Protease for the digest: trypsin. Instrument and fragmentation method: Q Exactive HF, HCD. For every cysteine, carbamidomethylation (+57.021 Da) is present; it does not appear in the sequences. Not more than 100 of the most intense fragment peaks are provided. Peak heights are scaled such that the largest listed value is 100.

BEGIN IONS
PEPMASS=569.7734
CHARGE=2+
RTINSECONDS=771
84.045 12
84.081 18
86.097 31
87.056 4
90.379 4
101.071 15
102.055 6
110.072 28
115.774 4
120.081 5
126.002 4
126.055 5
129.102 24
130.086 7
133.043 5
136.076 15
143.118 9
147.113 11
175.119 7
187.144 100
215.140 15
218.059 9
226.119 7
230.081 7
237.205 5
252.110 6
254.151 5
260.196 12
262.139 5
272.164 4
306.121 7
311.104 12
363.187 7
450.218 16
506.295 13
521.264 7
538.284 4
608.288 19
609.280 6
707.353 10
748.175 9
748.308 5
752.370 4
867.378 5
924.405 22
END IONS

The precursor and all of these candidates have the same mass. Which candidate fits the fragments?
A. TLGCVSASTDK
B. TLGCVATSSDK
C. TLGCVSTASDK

A, which is TLGCVSASTDK. Matched b and y ions: 11 for A, 8 for B and 9 for C.

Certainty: 99%
Fragment ions:
ion	m/z
immonium K-NH3	84.081
immonium L/I	86.097
y1-H2O	129.102
y1-NH3	130.086
immonium C(cam)	133.043
y1	147.113
a2	187.144
b2	215.140
int GC	218.059
b3-H2O	254.151
y2	262.139
b3	272.164
y3	363.187
y4	450.218
y5	521.264
y6	608.288
y7	707.353
y8	867.378
y9	924.405